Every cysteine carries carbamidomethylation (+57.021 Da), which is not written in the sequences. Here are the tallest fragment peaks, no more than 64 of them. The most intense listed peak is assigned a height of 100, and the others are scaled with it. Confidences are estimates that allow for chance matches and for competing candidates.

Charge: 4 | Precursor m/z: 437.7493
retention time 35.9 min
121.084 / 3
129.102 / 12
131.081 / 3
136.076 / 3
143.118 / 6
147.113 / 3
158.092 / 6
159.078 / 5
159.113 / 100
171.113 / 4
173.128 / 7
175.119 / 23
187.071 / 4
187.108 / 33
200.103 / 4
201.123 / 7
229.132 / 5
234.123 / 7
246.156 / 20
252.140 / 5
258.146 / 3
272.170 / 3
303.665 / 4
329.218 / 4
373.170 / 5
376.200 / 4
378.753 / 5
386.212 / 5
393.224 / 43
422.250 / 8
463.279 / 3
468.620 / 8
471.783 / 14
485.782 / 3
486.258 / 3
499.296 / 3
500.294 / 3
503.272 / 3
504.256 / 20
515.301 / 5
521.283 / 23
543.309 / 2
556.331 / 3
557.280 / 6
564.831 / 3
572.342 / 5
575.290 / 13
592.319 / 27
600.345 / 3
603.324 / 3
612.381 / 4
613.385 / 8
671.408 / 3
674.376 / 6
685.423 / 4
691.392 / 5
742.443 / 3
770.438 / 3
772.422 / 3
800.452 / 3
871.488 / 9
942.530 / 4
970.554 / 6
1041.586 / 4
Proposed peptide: SVADIKKSEVVAQFAR
Estimated probability: 99%
Molecular formula: C77H130N22O24
Monoisotopic mass: 1746.9628 Da
Mass error: +3.0 ppm
Share of listed intensity explained: 64%
Bonds covered: 11 of 15
From protein: Small ribosomal subunit protein uS15 (rpsO, A0A095G4H4)
Order taken from the database: S1-V2, S8-V10
Fragment annotation: {"143.118": "int VA-CO", "158.092": "y1-NH3", "159.113": "a2", "171.113": "int VA", "175.119": "y1", "187.071": "int AD", "187.108": "b2", "200.103": "int AQ", "229.132": "y2-NH3", "246.156": "y2", "258.146": "b3", "373.170": "b4", "376.200": "y3-NH3", "393.224": "y3", "486.258": "b5", "503.272": "y4-H2O", "504.256": "y4-NH3", "521.283": "y4", "575.290": "y5-NH3", "592.319": "y5", "691.392": "y6", "742.443": "b7"}

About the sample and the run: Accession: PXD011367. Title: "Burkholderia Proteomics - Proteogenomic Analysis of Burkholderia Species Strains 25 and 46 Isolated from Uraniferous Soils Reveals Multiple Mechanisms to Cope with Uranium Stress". The sample derives from Burkholderia sp. H5.7(2011). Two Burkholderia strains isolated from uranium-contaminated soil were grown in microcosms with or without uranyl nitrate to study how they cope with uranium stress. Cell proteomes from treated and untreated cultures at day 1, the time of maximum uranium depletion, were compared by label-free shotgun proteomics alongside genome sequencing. Conditions of this sample: strain: SRS-46; genome: SAMN08567954; material: cells; treatment: uranyl nitrate; dose: 1000 µM uranium; time: 1 day; medium: 4 M medium with 0.04% yeast extract. Protease for the digest: trypsin. Data were collected on Q Exactive.